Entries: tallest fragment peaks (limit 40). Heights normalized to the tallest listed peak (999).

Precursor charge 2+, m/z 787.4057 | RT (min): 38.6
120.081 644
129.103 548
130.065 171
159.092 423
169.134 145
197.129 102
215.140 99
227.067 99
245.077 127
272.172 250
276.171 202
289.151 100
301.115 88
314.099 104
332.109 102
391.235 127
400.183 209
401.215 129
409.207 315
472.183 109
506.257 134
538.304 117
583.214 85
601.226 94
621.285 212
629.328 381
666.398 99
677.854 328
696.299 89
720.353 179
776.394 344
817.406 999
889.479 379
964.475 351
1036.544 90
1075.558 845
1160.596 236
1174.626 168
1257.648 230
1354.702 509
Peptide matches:
  VGDQVWLFIDEPR: confident, 99%
Modified residues: none
Molecular formula: C73H108N18O21
Monoisotopic mass: 1572.7936 Da
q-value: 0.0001
Protein: Alanine--tRNA ligase, cytoplasmic (AARS1, P49588)
Organism: Homo sapiens
Measured neutral mass: 1572.797 Da
Order not shown by the fragments: V1-Q4, I9-D10, P12-R13
Peak labels:
y2	272.172
y3	401.215
y5	629.328
y6	776.394
y7	889.479
y8	1075.558
y9	1174.626
b4	400.183
a2	129.103
int DE-H2O	227.067
int DE	245.077
int GDQ	301.115
F immonium	120.081
W immonium	159.092

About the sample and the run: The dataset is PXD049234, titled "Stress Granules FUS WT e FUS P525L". The sample material stems from Homo sapiens. The study characterises the protein content of stress granules in a neural human cell model carrying wild-type FUS or the ALS-linked FUS P525L mutant. Stress granules induced by arsenite were immunoprecipitated through GFP-tagged G3BP1, with beads-only controls, in triplicate. Experimental condition: material: stress granule immunoprecipitate; genotype: FUS wild type; treatment: anti-GFP pull-down (GFP-G3BP1); stress: sodium arsenite 0.5 mM. Proteins were subjected to digestion with trypsin. Spectra were acquired by HCD fragmentation; the instrument was Orbitrap Exploris 480.